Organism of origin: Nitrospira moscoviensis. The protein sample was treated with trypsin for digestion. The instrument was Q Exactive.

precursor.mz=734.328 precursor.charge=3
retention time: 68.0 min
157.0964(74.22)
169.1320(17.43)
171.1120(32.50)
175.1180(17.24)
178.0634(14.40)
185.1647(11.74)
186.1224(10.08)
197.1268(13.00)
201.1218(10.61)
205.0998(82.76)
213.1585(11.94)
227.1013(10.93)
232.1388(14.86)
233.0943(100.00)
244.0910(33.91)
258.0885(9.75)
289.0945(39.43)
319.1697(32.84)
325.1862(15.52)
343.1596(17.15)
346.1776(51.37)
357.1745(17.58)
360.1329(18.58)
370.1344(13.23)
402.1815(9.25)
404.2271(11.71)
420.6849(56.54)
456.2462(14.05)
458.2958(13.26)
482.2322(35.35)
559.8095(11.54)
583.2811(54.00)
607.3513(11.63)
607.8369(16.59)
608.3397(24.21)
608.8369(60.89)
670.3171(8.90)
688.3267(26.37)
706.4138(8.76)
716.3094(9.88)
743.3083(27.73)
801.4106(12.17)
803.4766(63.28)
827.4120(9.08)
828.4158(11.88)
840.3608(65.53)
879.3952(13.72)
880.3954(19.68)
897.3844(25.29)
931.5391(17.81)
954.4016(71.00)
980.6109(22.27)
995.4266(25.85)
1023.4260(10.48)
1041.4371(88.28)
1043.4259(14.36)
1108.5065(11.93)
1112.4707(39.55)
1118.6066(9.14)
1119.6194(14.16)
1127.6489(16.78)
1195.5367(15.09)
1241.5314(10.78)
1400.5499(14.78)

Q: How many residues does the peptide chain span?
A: Number of residues: 20.

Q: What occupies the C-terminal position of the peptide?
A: It is arginine (R).

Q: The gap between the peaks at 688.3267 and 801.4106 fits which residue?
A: Observed 113.0839, residue mass 113.0841, matched to leucine or isoleucine (L/I).

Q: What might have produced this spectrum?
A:
* TMLVDQIC[Carbamidomethyl]QASGGPC[Carbamidomethyl]TYSGR (prob. 0.99)

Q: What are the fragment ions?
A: 175.12 is y(1), 185.16 is LV-CO internal, 205.10 is a(2), 213.16 is LV internal, 232.14 is y(2), 233.09 is b(2), 244.09 is DQ internal, 258.09 is PC[Carbamidomethyl] internal, 289.09 is C[Carbamidomethyl]Q internal, 319.17 is y(3), 343.16 is VDQ internal, 346.18 is b(3), 357.17 is DQI internal, 360.13 is C[Carbamidomethyl]QA internal, 420.68 is y(7)^2, 482.23 is y(4), 583.28 is y(5), 670.32 is b(6)-H2O, 688.33 is b(6), 743.31 is y(6), 801.41 is b(7), 840.36 is y(7), 897.38 is y(8), 954.40 is y(9), 1023.43 is y(10)-H2O, 1041.44 is y(10), 1112.47 is y(11), 1400.55 is y(13)

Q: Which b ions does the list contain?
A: b2, b3, b6 and b7.

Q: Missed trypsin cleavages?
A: None.

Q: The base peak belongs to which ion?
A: m/z 233.0943 is labelled b(2), which refers to the first 2 residues (TM), charge 1+.